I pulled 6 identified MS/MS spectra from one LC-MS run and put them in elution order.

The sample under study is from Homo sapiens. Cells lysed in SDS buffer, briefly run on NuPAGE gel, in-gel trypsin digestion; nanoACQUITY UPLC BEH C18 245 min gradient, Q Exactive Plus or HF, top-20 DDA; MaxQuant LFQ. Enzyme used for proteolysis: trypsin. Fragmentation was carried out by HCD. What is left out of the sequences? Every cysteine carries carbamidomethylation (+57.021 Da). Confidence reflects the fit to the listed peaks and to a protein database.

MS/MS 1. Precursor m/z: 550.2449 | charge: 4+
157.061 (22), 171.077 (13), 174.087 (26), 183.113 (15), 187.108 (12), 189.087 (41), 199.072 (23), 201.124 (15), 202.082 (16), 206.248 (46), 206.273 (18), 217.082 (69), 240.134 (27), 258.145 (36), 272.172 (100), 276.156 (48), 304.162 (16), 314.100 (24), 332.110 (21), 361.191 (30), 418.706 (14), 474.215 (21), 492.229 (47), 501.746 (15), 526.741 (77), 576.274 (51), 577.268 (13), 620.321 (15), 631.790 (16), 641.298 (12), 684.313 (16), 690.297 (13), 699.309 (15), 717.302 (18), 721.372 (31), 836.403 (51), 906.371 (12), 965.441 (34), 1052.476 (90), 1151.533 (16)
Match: NSEKEQDSEVSEDTKSEEK
ID confidence: 99%
Explained intensity: 69%; Protein: SWI/SNF complex subunit SMARCC1 (SMARCC1, Q92922); Precursor neutral mass: 2196.950 Da; Order taken from the database: N1-S2, E3-D7, S8-E9, S16-E17, E18-K19
Assignments:
157.061 22 ?
171.077 13 ?
174.087 26 a2
183.113 15 ?
187.108 12 internal VS
189.087 41 internal SE-CO
199.072 23 internal SE-H2O
201.124 15 ?
202.082 16 b2
206.248 46 ?
206.273 18 ?
217.082 69 internal SE
240.134 27 ?
258.145 36 y2-H2O
272.172 100 ?
276.156 48 y2
304.162 16 ?
314.100 24 b3-NH3
332.110 21 internal DSE
361.191 30 y6++
418.706 14 y7++
474.215 21 y4-H2O
492.229 47 y4
501.746 15 ?
526.741 77 y9++
576.274 51 y10++
577.268 13 ?
620.321 15 y5
631.790 16 y11-H2O++
641.298 12 ?
684.313 16 y12++
690.297 13 ?
699.309 15 ?
717.302 18 ?
721.372 31 y6
836.403 51 y7
906.371 12 ?
965.441 34 y8
1052.476 90 y9
1151.533 16 y10

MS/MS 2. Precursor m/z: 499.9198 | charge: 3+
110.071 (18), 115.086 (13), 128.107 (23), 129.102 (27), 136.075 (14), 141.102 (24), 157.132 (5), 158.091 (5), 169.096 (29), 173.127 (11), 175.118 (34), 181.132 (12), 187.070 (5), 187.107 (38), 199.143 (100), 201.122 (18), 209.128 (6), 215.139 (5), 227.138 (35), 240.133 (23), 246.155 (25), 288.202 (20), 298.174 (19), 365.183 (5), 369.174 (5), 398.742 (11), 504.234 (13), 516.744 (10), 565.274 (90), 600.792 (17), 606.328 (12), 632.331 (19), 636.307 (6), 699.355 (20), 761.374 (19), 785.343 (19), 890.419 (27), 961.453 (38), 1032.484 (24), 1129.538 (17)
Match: [+42.0106]-ALAAPAAEEKEEAR
ID confidence: 99%
Explained intensity: 68%; Protein: Large neutral amino acids transporter small subunit 1 (SLC7A5, Q01650); Precursor neutral mass: 1496.738 Da; Order taken from the database: A1-L2
Assignments:
110.071 18 ?
115.086 13 ?
128.107 23 ?
129.102 27 ?
136.075 14 ?
141.102 24 internal AP-CO
157.132 5 ?
158.091 5 y1-NH3
169.096 29 internal AP
173.127 11 ?
175.118 34 y1
181.132 12 ?
187.070 5 ?
187.107 38 ?
199.143 100 a2
201.122 18 ?
209.128 6 b2-H2O
215.139 5 ?
227.138 35 b2
240.133 23 internal AAP
246.155 25 y2
288.202 20 ?
298.174 19 b3
365.183 5 ?
369.174 5 internal PAAE
398.742 11 ?
504.234 13 y4
516.744 10 y9++
565.274 90 y10++
600.792 17 y11++
606.328 12 ?
632.331 19 y5
636.307 6 y12++
699.355 20 ?
761.374 19 y6
785.343 19 ?
890.419 27 y7
961.453 38 y8
1032.484 24 y9
1129.538 17 y10

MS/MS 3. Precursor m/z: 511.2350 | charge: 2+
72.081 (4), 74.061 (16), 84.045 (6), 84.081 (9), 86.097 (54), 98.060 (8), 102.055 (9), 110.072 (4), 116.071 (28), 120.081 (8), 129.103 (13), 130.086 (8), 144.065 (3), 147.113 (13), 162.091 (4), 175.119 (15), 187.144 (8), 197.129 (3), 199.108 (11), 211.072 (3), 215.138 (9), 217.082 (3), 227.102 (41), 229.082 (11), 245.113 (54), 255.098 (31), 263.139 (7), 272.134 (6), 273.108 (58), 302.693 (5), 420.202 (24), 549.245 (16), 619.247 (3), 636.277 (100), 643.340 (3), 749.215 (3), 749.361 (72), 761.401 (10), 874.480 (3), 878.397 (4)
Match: [+42.0106]-TEISEMNR
ID confidence: 99%
Explained intensity: 73%; Protein: Keratin, type II cytoskeletal 8 (KRT8, P05787); Precursor neutral mass: 1020.455 Da; Order taken from the database: M6-N7
Assignments:
72.081 4 ?
74.061 16 imm T
84.045 6 imm E-H2O
84.081 9 ?
86.097 54 imm L/I
98.060 8 ?
102.055 9 imm E
110.072 4 ?
116.071 28 a1
120.081 8 ?
129.103 13 ?
130.086 8 ?
144.065 3 b1
147.113 13 ?
162.091 4 ?
175.119 15 y1
187.144 8 ?
197.129 3 ?
199.108 11 ?
211.072 3 ?
215.138 9 ?
217.082 3 internal SE
227.102 41 ?
229.082 11 ?
245.113 54 a2
255.098 31 b2-H2O
263.139 7 ?
272.134 6 y2-NH3
273.108 58 b2
302.693 5 ?
420.202 24 y3
549.245 16 y4
619.247 3 y5-NH3
636.277 100 y5
643.340 3 ?
749.215 3 ?
749.361 72 y6
761.401 10 ?
874.480 3 ?
878.397 4 y7

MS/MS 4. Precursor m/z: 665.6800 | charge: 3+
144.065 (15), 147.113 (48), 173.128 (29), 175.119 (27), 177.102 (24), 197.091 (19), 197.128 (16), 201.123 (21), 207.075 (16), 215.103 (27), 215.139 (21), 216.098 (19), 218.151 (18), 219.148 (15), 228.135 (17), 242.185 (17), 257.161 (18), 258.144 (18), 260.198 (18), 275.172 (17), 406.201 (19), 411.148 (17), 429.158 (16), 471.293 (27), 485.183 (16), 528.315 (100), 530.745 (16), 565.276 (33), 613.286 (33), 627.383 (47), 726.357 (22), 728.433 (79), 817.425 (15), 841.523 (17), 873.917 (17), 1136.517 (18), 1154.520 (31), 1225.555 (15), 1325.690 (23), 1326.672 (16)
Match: [+42.0106]-EAGELKPEEEITVGPVQK
ID confidence: 99%
Explained intensity: 64%; Protein: Coatomer subunit beta (COPB1, P53618); Precursor neutral mass: 1994.018 Da; Order taken from the database: E1-E4, L5-K6, P7-E10, P15-V16
Assignments:
144.065 15 a1
147.113 48 y1
173.128 29 internal TV-CO
175.119 27 ?
177.102 24 ?
197.091 19 ?
197.128 16 internal PV
201.123 21 internal TV
207.075 16 ?
215.103 27 a2
215.139 21 internal IT
216.098 19 ?
218.151 18 ?
219.148 15 ?
228.135 17 internal VQ
242.185 17 internal LK
257.161 18 y2-H2O
258.144 18 y2-NH3
260.198 18 ?
275.172 17 y2
406.201 19 ?
411.148 17 b4-H2O
429.158 16 b4
471.293 27 y4
485.183 16 ?
528.315 100 y5
530.745 16 ?
565.276 33 ?
613.286 33 ?
627.383 47 y6
726.357 22 ?
728.433 79 y7
817.425 15 ?
841.523 17 y8
873.917 17 ?
1136.517 18 b10-H2O
1154.520 31 b10
1225.555 15 ?
1325.690 23 y12
1326.672 16 ?

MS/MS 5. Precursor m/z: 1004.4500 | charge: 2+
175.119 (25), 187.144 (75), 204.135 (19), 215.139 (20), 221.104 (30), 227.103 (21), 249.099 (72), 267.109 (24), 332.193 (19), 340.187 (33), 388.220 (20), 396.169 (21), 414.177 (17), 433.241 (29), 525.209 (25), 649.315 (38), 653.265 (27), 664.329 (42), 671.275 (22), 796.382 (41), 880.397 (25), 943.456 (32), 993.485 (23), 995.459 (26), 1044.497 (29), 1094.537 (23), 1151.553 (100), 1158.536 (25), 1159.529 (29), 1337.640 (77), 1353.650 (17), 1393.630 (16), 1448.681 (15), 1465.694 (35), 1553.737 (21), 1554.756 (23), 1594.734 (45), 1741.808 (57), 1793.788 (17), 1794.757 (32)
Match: [+42.0106]-SHFEQWGTLTDCVVMR
ID confidence: 99%
Explained intensity: 62%; Precursor neutral mass: 2006.885 Da; Order taken from the database: S1-H2, T10-D11, C12-M15
Assignments:
175.119 25 y1
187.144 75 internal TL-CO
204.135 19 ?
215.139 20 internal TL
221.104 30 ?
227.103 21 ?
249.099 72 b2-H2O
267.109 24 b2
332.193 19 ?
340.187 33 ?
388.220 20 ?
396.169 21 b3-H2O
414.177 17 b3
433.241 29 ?
525.209 25 b4-H2O
649.315 38 ?
653.265 27 b5-H2O
664.329 42 y5
671.275 22 b5
796.382 41 ?
880.397 25 y7
943.456 32 ?
993.485 23 y8
995.459 26 precursor-H2O++
1044.497 29 ?
1094.537 23 y9
1151.553 100 y10
1158.536 25 ?
1159.529 29 ?
1337.640 77 y11
1353.650 17 ?
1393.630 16 ?
1448.681 15 y12-NH3
1465.694 35 y12
1553.737 21 ?
1554.756 23 ?
1594.734 45 y13
1741.808 57 y14
1793.788 17 ?
1794.757 32 ?

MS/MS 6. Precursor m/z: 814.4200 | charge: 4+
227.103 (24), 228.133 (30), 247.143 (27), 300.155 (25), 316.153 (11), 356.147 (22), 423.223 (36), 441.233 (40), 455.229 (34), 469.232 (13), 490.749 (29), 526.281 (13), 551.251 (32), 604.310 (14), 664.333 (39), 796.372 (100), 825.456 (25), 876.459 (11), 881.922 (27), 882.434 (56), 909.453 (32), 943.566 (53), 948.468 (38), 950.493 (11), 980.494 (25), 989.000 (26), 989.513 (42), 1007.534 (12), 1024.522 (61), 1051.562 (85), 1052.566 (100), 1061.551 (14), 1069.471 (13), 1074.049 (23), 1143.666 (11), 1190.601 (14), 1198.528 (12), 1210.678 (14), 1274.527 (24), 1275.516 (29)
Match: [+42.0106]-PVTTPEEIAQVATISANGDKEIGNIISDAMK
ID confidence: 90%
Explained intensity: 49%; Protein: 60 kDa heat shock protein, mitochondrial (HSPD1, P10809); Precursor neutral mass: 3253.651 Da; Order taken from the database: P1-T4, P5-E7, T13-I14, S15-K20, G23-I25, S27-K31
Assignments:
227.103 24 internal PE
228.133 30 internal QV
247.143 27 ?
300.155 25 internal TTP
316.153 11 ?
356.147 22 internal PEE
423.223 36 b4-H2O
441.233 40 b4
455.229 34 ?
469.232 13 ?
490.749 29 ?
526.281 13 ?
551.251 32 y5
604.310 14 ?
664.333 39 y6
796.372 100 b7
825.456 25 ?
876.459 11 ?
881.922 27 y17++
882.434 56 ?
909.453 32 b8
943.566 53 ?
948.468 38 y9
950.493 11 ?
980.494 25 b9
989.000 26 y19++
989.513 42 ?
1007.534 12 ?
1024.522 61 y20++
1051.562 85 ?
1052.566 100 ?
1061.551 14 y10
1069.471 13 ?
1074.049 23 y21++
1143.666 11 ?
1190.601 14 y11
1198.528 12 ?
1210.678 14 ?
1274.527 24 ?
1275.516 29 ?